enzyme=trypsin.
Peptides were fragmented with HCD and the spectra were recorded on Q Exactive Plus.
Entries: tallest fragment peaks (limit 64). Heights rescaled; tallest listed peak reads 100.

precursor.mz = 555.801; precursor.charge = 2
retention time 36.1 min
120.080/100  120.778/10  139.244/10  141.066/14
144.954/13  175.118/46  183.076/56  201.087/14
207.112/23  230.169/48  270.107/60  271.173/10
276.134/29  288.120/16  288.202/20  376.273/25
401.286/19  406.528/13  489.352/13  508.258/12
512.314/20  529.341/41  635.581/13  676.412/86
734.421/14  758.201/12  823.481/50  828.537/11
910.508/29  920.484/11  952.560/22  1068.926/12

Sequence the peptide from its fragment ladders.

Precursor (2+) at m/z 555.801: neutral mass 1109.587 Da.

y ladder, read from the C-terminal end, beginning with water plus a proton (19.018):
y1 175.118: +156.100 = R
y2 288.202: +113.084 = L/I
y3 401.286: +113.084 = L/I
y4 529.341: +128.055 = Q
y5 676.412: +147.071 = F
y6 823.481: +147.069 = F
y7 910.508: +87.027 = S
Interval from the last y ion to the full peptide (MH+): 200.09 = a mass that would fit A + E

Reading the b ions from the N-terminus, with a proton (1.007) as the start:
b2 201.087: +200.080 = a mass that would fit A + E
b3 288.120: +87.033 = S

Result: (200.080 Da)SFFQLLR, incomplete where a mass is shown. Read L as L or I.

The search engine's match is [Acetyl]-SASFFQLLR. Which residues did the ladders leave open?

200.080 = [Acetyl]-SA (calculated 200.080)
The peptide's calculated mass is 1109.587 Da.

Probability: 99%
Peak labels:
mz,ion
120.08,imm(F)
676.41,y5
270.11,b3-H2O
183.08,b2-H2O
823.48,y6
175.12,y1
529.34,y4
276.13,int(FQ)
910.51,y7
512.31,y4-NH3
288.20,y2
401.29,y3
288.12,b3
201.09,b2
271.17,y2-NH3